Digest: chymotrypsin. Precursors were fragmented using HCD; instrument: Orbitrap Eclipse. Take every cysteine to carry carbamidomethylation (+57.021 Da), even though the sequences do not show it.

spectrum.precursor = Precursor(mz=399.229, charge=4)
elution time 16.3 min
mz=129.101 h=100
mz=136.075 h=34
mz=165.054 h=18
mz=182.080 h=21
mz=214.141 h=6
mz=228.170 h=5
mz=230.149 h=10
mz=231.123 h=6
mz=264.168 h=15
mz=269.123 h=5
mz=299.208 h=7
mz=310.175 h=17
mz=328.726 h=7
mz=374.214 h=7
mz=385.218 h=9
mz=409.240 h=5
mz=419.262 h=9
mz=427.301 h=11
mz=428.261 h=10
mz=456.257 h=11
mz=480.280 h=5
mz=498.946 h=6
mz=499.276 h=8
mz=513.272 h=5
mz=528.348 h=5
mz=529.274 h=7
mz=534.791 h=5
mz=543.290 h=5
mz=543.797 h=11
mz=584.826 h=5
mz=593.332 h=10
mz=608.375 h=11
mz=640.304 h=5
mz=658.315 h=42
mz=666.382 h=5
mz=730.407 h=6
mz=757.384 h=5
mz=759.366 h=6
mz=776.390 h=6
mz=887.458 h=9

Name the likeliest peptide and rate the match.
VERAVSDTKKAVKY
P(correct): 99%

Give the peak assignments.
ion	m/z
Y immonium	136.075
y1	182.080
int. KAV	299.208
y2	310.175
b3	385.218
y3	409.240
y7++	419.262
int. KKAV	427.301
a4	428.261
b4	456.257
y4	480.280
y13+++	498.946
y13+++ isotope	499.276
b11++	593.332
y5	608.375
b7	757.384

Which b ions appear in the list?
b3, b4, b7 and b11.

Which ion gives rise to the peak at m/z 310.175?
What appears at m/z 310.175 is y2, namely the last 2 residues (KY), charge 1+.